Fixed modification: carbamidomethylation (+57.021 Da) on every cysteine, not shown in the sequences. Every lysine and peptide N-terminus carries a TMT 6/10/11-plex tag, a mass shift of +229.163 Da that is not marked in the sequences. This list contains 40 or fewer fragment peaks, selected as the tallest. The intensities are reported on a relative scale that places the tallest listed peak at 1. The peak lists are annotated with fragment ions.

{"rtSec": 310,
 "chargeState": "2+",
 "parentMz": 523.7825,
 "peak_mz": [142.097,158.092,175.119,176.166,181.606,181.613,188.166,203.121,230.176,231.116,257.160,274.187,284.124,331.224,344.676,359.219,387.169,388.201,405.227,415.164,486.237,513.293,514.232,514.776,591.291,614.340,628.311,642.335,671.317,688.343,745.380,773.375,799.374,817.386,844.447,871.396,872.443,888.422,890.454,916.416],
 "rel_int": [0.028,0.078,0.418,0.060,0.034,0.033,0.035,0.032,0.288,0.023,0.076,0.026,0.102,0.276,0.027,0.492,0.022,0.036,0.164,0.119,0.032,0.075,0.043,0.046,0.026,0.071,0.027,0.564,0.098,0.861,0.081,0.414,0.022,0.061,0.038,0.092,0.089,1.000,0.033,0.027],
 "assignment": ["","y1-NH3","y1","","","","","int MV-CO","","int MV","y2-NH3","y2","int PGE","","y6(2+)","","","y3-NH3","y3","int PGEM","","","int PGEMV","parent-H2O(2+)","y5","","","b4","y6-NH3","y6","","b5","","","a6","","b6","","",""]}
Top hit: EPGEMVR
Estimated confidence: confident, 99%
Modifications: only the fixed ones | Elemental formula: C41[13C]4H76N11[15N]O14S | Theoretical neutral mass: 1045.5429 Da | Protein match: Transcription termination/antitermination protein NusG (nusG, P0AFG1) | Species: Escherichia coli | Observed mass: 1045.550 Da | Specificity: one end was not made by the enzyme

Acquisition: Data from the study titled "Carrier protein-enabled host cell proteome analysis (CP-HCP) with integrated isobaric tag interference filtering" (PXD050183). Organism of origin: Escherichia coli. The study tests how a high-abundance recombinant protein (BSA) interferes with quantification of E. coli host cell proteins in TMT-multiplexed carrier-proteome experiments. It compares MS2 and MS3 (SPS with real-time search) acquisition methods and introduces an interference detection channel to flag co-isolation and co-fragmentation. Recorded for this sample: strain: DH5-alpha; material: cell lysate digest; medium: LB broth. Cleaved with trypsin. Which instrument and fragmentation? Orbitrap Fusion and HCD.